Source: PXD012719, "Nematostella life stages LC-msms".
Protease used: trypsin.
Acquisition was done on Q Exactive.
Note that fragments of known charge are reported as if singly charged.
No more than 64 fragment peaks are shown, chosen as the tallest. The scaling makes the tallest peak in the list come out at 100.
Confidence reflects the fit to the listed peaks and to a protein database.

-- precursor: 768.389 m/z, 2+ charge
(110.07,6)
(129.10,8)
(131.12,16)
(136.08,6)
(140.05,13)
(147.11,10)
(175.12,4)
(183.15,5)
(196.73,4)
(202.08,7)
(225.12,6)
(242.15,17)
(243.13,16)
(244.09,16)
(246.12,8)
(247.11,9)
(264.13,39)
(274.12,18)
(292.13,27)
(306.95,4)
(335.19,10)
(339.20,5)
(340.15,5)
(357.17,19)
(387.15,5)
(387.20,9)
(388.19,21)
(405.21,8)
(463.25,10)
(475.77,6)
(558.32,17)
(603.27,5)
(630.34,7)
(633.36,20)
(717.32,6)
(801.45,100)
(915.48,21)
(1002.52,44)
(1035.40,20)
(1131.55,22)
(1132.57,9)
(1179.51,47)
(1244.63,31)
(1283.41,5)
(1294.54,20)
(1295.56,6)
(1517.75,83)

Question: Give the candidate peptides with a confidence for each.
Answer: {"QYLESNPAGLQSTK": 0.99}

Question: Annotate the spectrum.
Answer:
ion	m/z
y1	147.11
y3	335.19
y4	463.25
y6	633.36
y8	801.45
y9	915.48
y10	1002.52
b2	292.13
b3	405.21
y1-H2O	129.10
b2-H2O	274.12
b3-H2O	387.20
b3-NH3	388.19
b6-H2O	717.32
a2	264.13
int. SN	202.08
int. LE-H2O	225.12
int. LQ	242.15
int. LE	243.13
int. PAGL	339.20
immonium Y	136.08

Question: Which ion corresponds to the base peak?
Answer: It is y8 at m/z 801.45: the last 8 residues (PAGLQSTK), charge 1+.

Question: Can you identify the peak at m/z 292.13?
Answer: m/z 292.13 is due to b2, that is, the first 2 residues (QY), charge 1+.

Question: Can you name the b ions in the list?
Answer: b2 and b3.

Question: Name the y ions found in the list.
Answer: y1, y3, y4, y6, y8, y9 and y10.